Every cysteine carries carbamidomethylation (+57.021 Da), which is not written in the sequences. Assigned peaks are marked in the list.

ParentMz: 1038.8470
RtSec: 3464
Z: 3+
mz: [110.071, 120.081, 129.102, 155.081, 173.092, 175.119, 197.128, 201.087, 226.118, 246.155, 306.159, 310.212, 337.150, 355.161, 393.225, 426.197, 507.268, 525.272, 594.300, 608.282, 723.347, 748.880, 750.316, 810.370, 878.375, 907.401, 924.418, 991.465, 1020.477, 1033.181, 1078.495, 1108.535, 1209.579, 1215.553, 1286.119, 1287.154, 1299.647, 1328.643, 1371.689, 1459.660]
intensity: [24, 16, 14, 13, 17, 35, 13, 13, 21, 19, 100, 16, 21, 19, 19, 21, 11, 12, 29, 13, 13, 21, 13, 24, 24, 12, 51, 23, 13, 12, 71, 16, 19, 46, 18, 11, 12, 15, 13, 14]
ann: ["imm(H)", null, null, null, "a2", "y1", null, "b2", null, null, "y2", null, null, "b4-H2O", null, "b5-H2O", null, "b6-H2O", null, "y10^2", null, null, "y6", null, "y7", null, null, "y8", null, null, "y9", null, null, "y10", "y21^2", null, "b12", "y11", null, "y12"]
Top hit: EAATAVEQEKEILLEMIHSIQNSQDMR with an M+1 precursor
Match probability: 0.90
Also possible: none close
Molecular formula: C130H217N37O47S2
Bond coverage: 12 of 26
From protein: BAG family molecular chaperone regulator 2 (BAG2, O95816)
Protein positions: 44-70
Neutral mass: 3113.519 Da (M+1 peak)
Order not shown by the fragments: E1-A2, A3-V6, E7-I12, L13-E15, N22-D25

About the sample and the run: The specimen is from Homo sapiens. Proteins were digested with trypsin. Ion dissociation was performed by HCD.